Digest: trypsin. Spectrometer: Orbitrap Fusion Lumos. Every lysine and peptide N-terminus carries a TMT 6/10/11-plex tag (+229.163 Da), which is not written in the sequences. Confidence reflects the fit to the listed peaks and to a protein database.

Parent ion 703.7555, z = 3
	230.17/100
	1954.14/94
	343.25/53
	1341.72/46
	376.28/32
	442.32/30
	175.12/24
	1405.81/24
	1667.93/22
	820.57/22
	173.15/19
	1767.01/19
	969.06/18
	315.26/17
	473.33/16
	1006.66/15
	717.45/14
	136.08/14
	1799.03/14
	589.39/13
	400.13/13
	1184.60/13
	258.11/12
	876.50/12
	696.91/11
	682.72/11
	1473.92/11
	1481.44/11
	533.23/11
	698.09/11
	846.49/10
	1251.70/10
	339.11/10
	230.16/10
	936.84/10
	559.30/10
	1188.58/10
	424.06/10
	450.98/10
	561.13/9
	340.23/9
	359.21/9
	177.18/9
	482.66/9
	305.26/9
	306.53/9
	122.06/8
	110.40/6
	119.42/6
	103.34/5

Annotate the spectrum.
tag ion = 230.17; a1 = 315.26; b1 = 343.25; y1 = 376.28; b2 = 442.32; internal FQEQ = 533.23; b3 = 589.39; y8(2+) = 696.91; precursor-17(3+) = 698.09; b4 = 717.45; y3 = 820.57; b5 = 846.49; y5 = 1006.66; y10 = 1667.93; y11 = 1767.01

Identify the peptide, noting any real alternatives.
LVFQEQESVSKK [firm, 99%]